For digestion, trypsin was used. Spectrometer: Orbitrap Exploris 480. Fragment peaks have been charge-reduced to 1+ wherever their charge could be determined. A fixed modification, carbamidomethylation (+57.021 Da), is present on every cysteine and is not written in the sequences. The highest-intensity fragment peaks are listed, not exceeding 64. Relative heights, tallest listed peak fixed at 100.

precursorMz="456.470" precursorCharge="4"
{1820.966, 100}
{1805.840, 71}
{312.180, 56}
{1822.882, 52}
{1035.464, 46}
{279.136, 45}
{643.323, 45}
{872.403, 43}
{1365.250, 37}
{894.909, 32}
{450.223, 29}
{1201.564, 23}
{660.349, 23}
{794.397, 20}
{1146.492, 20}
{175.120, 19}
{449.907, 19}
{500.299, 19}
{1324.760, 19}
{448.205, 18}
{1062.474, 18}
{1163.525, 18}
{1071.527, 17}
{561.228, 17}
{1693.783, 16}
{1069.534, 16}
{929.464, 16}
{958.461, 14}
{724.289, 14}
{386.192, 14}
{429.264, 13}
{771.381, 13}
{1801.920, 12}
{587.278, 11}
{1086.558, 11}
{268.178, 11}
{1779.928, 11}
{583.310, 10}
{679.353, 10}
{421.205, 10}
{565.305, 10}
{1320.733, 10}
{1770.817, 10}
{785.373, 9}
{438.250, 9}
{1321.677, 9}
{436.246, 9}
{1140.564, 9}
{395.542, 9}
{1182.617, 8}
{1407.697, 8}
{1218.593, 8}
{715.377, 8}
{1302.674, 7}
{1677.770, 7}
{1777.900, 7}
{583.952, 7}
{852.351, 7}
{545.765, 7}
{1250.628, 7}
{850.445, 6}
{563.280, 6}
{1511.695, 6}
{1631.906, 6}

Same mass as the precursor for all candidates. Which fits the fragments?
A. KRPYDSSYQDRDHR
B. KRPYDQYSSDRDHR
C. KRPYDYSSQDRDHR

Candidate B, KRPYDQYSSDRDHR.

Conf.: high, 99%
Matched peaks: 175.120 [y1] | 268.178 [b2-17] | 312.180 [y2] | 386.192 [b6-17^2] | 565.305 [y4-18] | 583.310 [y4] | 643.323 [b5-17] | 660.349 [b5] | 771.381 [b6-17] | 785.373 [y6] | 872.403 [y7] | 1035.464 [y8] | 1146.492 [y9-17] | 1163.525 [y9] | 1511.695 [b12]